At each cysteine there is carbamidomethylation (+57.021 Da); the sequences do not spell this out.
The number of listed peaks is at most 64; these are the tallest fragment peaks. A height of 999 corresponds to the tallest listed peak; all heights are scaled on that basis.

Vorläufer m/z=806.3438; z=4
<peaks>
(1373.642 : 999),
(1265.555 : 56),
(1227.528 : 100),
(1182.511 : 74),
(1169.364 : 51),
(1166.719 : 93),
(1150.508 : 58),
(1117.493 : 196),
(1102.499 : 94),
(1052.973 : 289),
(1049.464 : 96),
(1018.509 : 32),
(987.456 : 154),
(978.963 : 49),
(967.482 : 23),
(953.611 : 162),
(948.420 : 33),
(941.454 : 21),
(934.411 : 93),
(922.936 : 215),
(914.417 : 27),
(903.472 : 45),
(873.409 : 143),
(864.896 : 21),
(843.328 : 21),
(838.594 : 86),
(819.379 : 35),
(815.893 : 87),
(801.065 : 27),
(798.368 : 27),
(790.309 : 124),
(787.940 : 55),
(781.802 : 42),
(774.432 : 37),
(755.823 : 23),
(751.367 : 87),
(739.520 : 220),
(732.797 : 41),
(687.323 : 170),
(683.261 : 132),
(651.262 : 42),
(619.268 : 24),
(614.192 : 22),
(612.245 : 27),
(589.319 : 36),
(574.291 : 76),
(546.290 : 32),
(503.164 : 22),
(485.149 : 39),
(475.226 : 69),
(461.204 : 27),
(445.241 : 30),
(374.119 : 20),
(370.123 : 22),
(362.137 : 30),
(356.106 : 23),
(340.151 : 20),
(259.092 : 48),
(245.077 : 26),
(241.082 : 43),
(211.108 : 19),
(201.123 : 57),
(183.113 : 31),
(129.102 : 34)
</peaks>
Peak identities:
589.32: y5
774.43: y7 +GK
903.47: y8 +E
1018.51: y9 +D
1373.64: y12 +PEE
687.32: y12^2+
751.37: y13^2+ +K
815.89: y14^2+ +E
873.41: y15^2+ +D
922.94: y16^2+ +V
987.46: y17^2+ +E
1052.97: y18^2+ +M
1117.49: y19^2+ +E
129.10: y1-18
864.90: y15-17^2+
914.42: y16-17^2+
978.96: y17-17^2+
211.11: b2-18
340.15: b3-18
201.12: a2
241.08: internal EE-18
245.08: internal ED
259.09: internal EE
356.11: internal EED-18
374.12: internal EED
Best hit: EVEEEDEEEMEVDEKPEEDEGKIEEAK (high, 90%)
Modifications: none
Precursor mass error: +0.2 ppm
Backbone bonds with an ion: 12 of 26
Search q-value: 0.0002
Protein match: Histidine kinase/HSP90-like ATPase domain-containing protein (PPAR00522_LOCUS4346, A0A7S0UNZ3)
Residues: 217-243
Neutral mass: 3221.346 Da

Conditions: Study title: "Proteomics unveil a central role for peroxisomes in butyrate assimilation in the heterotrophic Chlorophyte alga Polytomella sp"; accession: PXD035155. Sampled organism(s): Polytomella sp. SAG 198.80. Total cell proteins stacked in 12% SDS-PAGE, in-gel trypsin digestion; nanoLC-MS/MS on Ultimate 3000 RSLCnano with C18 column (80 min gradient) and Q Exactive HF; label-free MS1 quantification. Proteins were digested with trypsin. Run on Q Exactive HF.